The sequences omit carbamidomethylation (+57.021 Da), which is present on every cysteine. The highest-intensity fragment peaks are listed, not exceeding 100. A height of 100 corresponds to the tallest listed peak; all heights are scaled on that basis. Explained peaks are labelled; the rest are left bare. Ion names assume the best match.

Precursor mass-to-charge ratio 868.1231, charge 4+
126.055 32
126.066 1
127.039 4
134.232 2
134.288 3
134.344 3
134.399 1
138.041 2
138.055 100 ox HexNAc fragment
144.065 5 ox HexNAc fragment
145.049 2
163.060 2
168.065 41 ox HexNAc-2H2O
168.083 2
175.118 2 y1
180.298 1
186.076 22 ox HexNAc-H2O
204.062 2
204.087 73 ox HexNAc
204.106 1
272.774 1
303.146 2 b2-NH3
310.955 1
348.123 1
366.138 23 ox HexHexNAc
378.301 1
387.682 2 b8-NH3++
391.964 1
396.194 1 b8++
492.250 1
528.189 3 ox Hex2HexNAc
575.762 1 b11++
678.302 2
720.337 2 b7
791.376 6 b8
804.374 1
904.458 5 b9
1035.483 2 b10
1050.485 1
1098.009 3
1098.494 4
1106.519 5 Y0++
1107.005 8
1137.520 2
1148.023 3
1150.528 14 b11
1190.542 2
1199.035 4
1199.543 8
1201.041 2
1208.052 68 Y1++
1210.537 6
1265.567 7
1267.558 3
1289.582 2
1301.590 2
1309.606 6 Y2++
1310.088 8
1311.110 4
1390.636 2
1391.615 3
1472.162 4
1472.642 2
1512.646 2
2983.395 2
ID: YRGTAGNALMDGASQLMGEN(+1257.45)R
Assignment confidence: fairly high, 90%
Elemental formula: C137H225N33O67S2; Monoisotopic mass: 3468.4655 Da; Precursor mass error: -0.6 ppm; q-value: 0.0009; Source protein: Fibrinogen beta chain (FGB, P02675); Organism: Homo sapiens

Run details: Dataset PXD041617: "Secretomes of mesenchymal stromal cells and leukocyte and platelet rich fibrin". Sampled organism(s): Homo sapiens. The study compares the secreted proteome of human bone marrow mesenchymal stromal cells with that of leukocyte- and platelet-rich fibrin, an established growth-factor therapy, in the context of wound healing and regeneration. Conditioned media from three donors per group were analysed by label-free quantitative proteomics, with an additional pooled sample per group. Recorded for this sample: material: L-PRF conditioned medium; extract: conditioned medium, 3 kDa ultrafiltration. Protease: trypsin. Instrument = LTQ Orbitrap Elite; fragmentation = HCD.